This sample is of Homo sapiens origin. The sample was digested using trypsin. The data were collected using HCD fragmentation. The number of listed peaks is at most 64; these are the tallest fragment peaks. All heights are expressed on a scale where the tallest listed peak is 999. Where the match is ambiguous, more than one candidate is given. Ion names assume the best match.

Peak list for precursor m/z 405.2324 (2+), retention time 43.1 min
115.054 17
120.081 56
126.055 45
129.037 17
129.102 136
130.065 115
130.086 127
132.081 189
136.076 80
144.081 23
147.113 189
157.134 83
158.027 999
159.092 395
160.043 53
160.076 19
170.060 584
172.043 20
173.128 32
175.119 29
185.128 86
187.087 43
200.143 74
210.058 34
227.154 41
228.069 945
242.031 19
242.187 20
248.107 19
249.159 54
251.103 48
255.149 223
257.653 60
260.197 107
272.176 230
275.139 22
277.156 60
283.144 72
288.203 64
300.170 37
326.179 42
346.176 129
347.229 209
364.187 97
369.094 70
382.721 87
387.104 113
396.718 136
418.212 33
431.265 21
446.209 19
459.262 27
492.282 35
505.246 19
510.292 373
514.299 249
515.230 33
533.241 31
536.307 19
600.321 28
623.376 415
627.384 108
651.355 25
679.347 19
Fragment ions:
y1+ +K	147.113
y2+ +I	260.197
y3+ +S	347.229
y4+ +Y	510.292
y5+ +L	623.376
b2+ +WL	300.170
y1-H2O+	129.102
y1-NH3+	130.086
y2-H2O+	242.187
y4-H2O+	492.282
a2+	272.176
p-NH3++	396.718
internal LYS-H2O	346.176
internal LYS	364.187
immonium Y	136.076
immonium W	159.092
Peptide: WLYSIK
P(correct): 0.95
Modifications: none | Calculated mass: 808.4483 Da | Matched intensity: 35% | Bonds covered: 5 of 5 | Neutral mass: 808.450 Da | Residues whose order the peaks leave open: none